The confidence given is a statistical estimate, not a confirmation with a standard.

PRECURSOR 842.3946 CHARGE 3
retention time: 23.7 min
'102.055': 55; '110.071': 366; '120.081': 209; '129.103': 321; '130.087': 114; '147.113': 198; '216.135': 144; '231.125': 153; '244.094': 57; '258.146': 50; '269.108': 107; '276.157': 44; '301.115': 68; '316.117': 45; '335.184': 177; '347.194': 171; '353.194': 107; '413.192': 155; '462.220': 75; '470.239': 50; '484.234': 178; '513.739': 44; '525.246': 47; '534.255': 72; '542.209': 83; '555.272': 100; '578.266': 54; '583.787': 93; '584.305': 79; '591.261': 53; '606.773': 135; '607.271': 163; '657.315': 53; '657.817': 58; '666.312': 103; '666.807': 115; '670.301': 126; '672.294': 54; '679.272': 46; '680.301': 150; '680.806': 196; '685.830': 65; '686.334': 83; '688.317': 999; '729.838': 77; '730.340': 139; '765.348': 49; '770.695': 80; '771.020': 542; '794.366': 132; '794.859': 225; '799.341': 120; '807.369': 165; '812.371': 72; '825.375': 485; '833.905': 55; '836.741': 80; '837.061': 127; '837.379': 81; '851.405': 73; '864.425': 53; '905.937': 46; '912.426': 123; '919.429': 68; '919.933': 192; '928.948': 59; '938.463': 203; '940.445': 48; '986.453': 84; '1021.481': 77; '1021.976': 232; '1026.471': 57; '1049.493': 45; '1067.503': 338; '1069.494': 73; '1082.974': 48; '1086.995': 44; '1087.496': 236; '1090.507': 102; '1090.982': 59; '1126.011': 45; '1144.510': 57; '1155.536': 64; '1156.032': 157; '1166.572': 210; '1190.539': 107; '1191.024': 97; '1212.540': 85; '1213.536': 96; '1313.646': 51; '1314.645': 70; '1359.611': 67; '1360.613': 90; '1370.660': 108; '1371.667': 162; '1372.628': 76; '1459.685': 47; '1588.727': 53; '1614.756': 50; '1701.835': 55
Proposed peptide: SKHMADEINEGFVEIHPEDAEK
How sure: high
Monoisotopic mass: 2524.1540 Da | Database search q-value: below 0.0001 | Protein: F420-dependent formate dehydrogenase 1 subunit alpha (fdhA1, Q6LXQ1) | Residues: 582-603
Matched peaks:
  688.317 y6
  825.375 y7
  110.071 immonium H
  1067.503 y9
  129.103 y1-18
  1166.572 y10
  120.081 immonium F
  938.463 y8
  147.113 y1
  680.806 b12^2 13C
  919.933 y16-17^2
  484.234 b4
  335.184 b3-18
  347.194 y3
  807.369 y14^2
  607.271 b11^2 13C
  1371.667 y12 13C
  1156.032 y20^2 13C
  413.192 y7^2
  680.301 b12^2
  216.135 b2
  606.773 b11^2
  794.366 b14^2
  670.301 b6
  912.426 b8
  799.341 b7
  130.087 y1-17
  1370.660 y12
  353.194 b3
  269.108 internal HM
  555.272 b5
  1213.536 b11 13C
  583.787 y10^2
  1360.613 b12 13C
  1212.540 b11
  542.209 internal PEDAE
  686.334 y12^2 13C
  729.838 b13^2
  1021.481 y18^2
  462.220 y4
  534.255 y9^2
  1314.645 y11 13C
  919.429 b16^2
  301.115 internal NEG
  1359.611 b12
  685.830 y12^2
  1155.536 y20^2
  657.817 y11^2 13C
  1026.471 b9
  244.094 internal NE
  102.055 immonium E
  578.266 b10^2
  591.261 y5
  657.315 y11^2
  1313.646 y11
  258.146 y2-18
  525.246 y9-18^2
  1049.493 y9-18
  316.117 internal ADE
  513.739 b9^2
  276.157 y2
  1086.995 y19^2

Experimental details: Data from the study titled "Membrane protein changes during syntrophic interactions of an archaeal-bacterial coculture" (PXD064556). Species in the dataset: Nitratidesulfovibrio vulgaris str. Hildenborough and Methanococcus maripaludis S2. Sample details: treatment: monoculture; material: whole cells; medium: CCMA medium, anaerobic, 37 °C; time: stationary phase. Digestion enzyme: trypsin. Fragmentation was carried out by HCD, with Orbitrap Exploris 480 as the instrument.